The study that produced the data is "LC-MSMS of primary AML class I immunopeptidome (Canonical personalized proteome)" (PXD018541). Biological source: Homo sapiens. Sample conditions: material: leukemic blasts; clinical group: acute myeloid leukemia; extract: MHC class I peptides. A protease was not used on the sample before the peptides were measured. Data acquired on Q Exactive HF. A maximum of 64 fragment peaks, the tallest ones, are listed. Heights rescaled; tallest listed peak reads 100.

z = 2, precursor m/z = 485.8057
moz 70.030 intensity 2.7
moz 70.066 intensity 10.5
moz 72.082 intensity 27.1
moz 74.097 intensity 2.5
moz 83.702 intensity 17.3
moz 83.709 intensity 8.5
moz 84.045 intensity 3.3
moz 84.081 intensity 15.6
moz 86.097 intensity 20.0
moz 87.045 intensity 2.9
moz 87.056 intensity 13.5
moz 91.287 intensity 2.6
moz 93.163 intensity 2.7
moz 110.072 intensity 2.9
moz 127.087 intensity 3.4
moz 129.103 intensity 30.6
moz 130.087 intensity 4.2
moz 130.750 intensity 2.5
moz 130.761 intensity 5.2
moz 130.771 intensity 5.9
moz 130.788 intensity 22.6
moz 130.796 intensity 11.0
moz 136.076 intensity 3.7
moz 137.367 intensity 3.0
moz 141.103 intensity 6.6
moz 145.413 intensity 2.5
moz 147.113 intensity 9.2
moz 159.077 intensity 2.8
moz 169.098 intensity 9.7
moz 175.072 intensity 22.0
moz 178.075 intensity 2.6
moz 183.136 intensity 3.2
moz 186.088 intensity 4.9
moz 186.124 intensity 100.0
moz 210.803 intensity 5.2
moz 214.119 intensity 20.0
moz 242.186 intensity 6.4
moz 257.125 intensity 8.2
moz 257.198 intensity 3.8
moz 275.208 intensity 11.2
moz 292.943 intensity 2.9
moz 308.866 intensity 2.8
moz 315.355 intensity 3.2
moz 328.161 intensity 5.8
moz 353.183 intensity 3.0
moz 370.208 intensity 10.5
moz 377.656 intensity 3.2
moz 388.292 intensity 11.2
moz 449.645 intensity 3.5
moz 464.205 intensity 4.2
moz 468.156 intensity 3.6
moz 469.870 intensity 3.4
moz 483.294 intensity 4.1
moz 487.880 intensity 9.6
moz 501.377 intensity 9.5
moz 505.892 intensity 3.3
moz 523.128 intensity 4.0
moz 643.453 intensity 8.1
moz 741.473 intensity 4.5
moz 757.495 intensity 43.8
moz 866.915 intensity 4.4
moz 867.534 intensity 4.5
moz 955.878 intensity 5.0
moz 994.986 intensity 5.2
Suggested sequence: NVNAAILKK
Probability correct: 99%
Monoisotopic mass: 969.5971 Da; Intensity explained: 60%; Protein: S-phase kinase-associated protein 1 (SKP1, P63208); Protein positions: 49-57; Organism: Homo sapiens; Precursor neutral mass: 969.597 Da; Order not shown by the fragments: N1-V2
Peak assignments: a2 at 186.124, y7 at 757.495, y1-H2O at 129.103, imm. V at 72.082, imm. L/I at 86.097, b2 at 214.119, imm. K-NH3 at 84.081, a1 at 87.056, y2 at 275.208, y3 at 388.292, NAAI internal at 370.208, y4 at 501.377, y1 at 147.113, NAA internal at 257.125, y6 at 643.453, LK internal at 242.186, b3 at 328.161, NA internal at 186.088, y1-NH3 at 130.087, y2-H2O at 257.198